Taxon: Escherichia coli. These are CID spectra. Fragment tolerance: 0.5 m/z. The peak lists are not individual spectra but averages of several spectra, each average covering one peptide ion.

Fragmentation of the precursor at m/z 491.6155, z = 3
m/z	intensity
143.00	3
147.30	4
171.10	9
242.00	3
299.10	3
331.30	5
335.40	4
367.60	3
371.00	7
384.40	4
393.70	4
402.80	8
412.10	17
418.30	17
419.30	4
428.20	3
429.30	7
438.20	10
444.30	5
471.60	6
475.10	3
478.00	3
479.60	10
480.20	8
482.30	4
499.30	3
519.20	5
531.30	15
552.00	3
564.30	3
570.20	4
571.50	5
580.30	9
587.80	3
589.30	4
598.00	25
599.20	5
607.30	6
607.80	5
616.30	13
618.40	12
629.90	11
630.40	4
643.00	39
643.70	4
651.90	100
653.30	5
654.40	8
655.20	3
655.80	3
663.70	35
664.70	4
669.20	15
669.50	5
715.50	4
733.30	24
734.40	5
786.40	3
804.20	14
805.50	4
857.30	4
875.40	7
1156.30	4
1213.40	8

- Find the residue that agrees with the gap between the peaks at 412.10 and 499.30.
  For a gap of 87.20, the match is serine (S), with residue mass 87.03.

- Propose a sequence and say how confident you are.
  GIAGLSVAADSLSAIK (near certain, 99%)

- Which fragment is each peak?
  651.90 y14^2+ | 643.00 y14-H2O^2+ | 663.70 b15^2+ | 733.30 y7 | 418.30 y4 | 412.10 b5 | 669.20 b8 | 531.30 y5 or y11^2+ | 804.20 y8 | 616.30 y13^2+ | 618.40 y6 | 438.20 y9^2+ | 171.10 b2 | 580.30 b7-H2O | 1213.40 b14 | 402.80 y8^2+ | 875.40 y9 | 471.60 b11^2+ | 331.30 y3 | 734.40 y7 M+1 | 587.80 y12^2+ | 143.00 a2 | 499.30 b6 | 242.00 b3 | 428.20 b10^2+ | 299.10 b4

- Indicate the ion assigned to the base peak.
  The ion at m/z 651.90 is y14^2+, corresponding to the last 14 residues (AGLSVAADSLSAIK), charge 2+.